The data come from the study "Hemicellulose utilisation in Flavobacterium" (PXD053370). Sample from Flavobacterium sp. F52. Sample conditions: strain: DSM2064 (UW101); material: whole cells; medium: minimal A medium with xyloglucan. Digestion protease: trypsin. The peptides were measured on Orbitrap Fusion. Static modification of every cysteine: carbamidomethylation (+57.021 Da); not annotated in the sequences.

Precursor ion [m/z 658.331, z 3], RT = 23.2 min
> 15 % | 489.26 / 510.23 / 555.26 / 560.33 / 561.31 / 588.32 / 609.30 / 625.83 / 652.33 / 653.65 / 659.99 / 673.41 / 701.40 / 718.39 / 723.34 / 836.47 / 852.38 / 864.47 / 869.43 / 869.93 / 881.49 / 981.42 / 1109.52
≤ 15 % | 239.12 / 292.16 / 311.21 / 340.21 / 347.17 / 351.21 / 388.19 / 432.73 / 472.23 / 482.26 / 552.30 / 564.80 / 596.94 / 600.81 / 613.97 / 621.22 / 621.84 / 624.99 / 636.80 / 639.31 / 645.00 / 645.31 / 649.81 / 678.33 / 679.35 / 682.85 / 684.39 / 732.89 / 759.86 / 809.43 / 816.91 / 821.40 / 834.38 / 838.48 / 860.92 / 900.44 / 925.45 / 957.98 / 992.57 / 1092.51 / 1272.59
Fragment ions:
internal YK 292.16
y(3) 347.17
b(6)(2+) 351.21
b(7)(2+) 432.73
b(4)-NH3 472.23
b(4) 489.26
y(4) 510.23
b(9)-H2O(2+) 552.30
y(9)(2+) 555.26
a(5) 560.33
b(9)(2+) 561.31
b(5) 588.32
y(5) 609.30
b(10)(2+) 625.83
y(10)(2+) 636.80
precursor-H2O(3+) 652.33
a(6) 673.41
b(11)(2+) 682.85
b(6)-NH3 684.39
b(6) 701.40
y(6) 723.34
y(7)-H2O 834.38
a(7) 836.47
y(7) 852.38
b(7) 864.47
y(15)-NH3(2+) 900.44
y(8) 981.42
b(8) 992.57
y(9)-NH3 1092.51
y(9) 1109.52
y(10) 1272.59
Rank 1: RFNAVIYKEENVYGDR - almost certain, 99%
Share of listed intensity explained: 66%
Cleavages seen: 10 of 15
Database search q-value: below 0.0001
Neutral mass: 1971.971 Da